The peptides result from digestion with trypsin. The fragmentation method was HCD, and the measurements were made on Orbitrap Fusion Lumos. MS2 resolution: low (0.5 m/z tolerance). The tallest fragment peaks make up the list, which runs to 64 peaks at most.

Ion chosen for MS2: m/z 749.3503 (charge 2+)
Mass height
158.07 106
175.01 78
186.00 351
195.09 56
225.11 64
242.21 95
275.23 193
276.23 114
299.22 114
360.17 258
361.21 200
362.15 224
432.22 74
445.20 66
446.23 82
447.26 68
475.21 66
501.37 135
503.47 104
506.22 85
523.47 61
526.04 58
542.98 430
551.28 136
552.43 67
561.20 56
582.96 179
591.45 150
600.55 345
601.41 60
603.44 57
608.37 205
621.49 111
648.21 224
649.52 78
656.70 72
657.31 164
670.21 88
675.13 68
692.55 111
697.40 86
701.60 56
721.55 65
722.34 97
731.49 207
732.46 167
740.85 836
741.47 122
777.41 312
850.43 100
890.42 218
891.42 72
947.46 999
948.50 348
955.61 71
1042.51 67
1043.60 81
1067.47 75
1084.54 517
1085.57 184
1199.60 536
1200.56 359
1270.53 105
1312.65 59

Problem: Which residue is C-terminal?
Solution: Arginine, written R.

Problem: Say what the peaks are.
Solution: 947.46 y8, 1199.60 y10, 1084.54 y9, 542.98 y9 2+, 1200.56 y10 iso1, 186.00 b2, 948.50 y8 iso1, 600.55 y10 2+, 777.41 y6, 648.21 y5, 890.42 y7, 608.37 b6, 1085.57 y9 iso1, 591.45 y10-H2O 2+ or b6-NH3, 551.28 b5, 299.22 b3, 692.55 y12 2+, 158.07 a2 or y1-NH3, 850.43 b8, 175.01 y1, 1067.47 y9-NH3, 432.22 y3, 656.70 y11 2+, 891.42 y7 iso1, 552.43 b5 iso1, 721.55 b7, 523.47 a5, 1312.65 y11, 561.20 y4

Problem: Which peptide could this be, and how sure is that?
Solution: NAIDHGIESEQER (0.99)

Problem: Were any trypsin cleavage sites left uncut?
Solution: The peptide contains none.

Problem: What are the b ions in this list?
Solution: b2, b3, b5, b6, b7 and b8.

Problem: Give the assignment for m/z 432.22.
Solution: m/z: 432.22 | Ion: y3 | Description: the last 3 residues (QER), charge 1+

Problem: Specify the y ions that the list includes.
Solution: y1, y3, y4, y5, y6, y7, y8, y9, y10, y11 and y12.